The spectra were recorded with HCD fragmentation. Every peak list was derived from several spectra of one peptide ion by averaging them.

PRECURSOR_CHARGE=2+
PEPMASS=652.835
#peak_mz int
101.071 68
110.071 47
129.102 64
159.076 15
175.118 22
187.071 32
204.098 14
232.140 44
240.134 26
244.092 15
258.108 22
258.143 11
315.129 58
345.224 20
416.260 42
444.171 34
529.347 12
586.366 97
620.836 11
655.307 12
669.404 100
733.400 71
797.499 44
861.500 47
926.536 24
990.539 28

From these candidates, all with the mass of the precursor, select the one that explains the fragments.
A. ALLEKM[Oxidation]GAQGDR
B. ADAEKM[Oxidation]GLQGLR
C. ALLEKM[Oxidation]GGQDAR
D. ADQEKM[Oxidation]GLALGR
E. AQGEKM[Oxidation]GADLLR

Choice D (ADQEKM[Oxidation]GLALGR). Matched fragment ions of the b and y series: 1 for A, 5 for B, 1 for C, 12 for D and 1 for E.

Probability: 0.99
Annotated peaks:
101.071	immonium Q
159.076	a2+
175.118	y1+
187.071	b2+
232.140	y2+
240.134	int EK-H2O
244.092	int DQ
258.108	int QE
258.143	int EK
315.129	b3+
345.224	y3+
416.260	y4+
444.171	b4+
529.347	y5+
586.366	y6+
620.836	prec-CH4SO++
655.307	b6-CH4SO+
669.404	y7-CH4SO+
733.400	y7+
797.499	y8-CH4SO+
861.500	y8+
926.536	y9-CH4SO+
990.539	y9+